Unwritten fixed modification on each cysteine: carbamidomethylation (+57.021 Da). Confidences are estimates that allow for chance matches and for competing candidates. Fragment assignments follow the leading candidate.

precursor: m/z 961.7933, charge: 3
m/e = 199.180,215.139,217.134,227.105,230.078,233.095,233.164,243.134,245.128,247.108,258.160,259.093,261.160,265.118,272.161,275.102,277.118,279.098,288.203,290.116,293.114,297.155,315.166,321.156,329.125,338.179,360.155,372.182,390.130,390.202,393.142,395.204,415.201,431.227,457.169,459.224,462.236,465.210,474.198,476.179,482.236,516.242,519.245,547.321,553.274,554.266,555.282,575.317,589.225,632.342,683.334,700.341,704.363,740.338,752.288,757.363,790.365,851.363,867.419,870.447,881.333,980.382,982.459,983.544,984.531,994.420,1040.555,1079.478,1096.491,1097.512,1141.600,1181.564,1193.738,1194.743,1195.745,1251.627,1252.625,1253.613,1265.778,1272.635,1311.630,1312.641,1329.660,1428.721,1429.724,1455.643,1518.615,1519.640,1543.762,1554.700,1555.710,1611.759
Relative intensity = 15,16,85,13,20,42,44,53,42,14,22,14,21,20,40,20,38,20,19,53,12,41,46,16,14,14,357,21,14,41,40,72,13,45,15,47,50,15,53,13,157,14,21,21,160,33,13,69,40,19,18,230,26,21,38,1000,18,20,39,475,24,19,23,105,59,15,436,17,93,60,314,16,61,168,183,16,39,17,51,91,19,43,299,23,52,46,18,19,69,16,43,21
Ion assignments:
int(IE-CO)	215.139
int(PF-CO)	217.134
int(DN)	230.078
int(MT)	233.095
int(FI-CO)	233.164
int(IE)	243.134
int(PF)	245.128
int(FI)	261.160
int(EY-CO)	265.118
int(TGL)	272.161
int(EY-H2O)	275.102
int(EF)	277.118
int(YD)	279.098
int(GMT)	290.116
int(EY)	293.114
b3-H2O	297.155
b3	315.166
y2-NH3	321.156
y2	338.179
int(PFD)	360.155
int(EFI)	390.202
int(YDN)	393.142
y3	395.204
int(PFDV)	459.224
b4	462.236
y4-NH3	465.210
int(DNPF)	474.198
y4	482.236
int(PFDVG)	516.242
int(EFIE)	519.245
a5	547.321
y5	553.274
b5	575.317
y6	700.341
b6	704.363
y7-NH3	740.338
y7	757.363
b7	867.419
y8	870.447
b8	982.459
y9	983.544
y10	1040.555
b9-NH3	1079.478
b9	1096.491
y11	1141.600
y12	1272.635
y13-NH3	1312.641
y13	1329.660
y14	1428.721
b12	1455.643
y15	1543.762
b13	1554.700
Assignment: GKEFIEYDNPFDVGMTGLLGFASGYR
Probability: 99%
Other possibilities: -
Chemical formula: C132H191N31O40S
Monoisotopic mass: 2882.3585 Da
Intensity explained: 79%
Cleavages seen: 21 of 25
Neutral mass: 2882.358 Da
Stretches of unproven order: G1-E3, P10-F11, Y25-R26

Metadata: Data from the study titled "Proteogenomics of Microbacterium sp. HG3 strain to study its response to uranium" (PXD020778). The sample is from Microbacterium sp. Sample conditions: strain: HG3. Protein digestion was performed with trypsin. These spectra were measured on Q Exactive HF.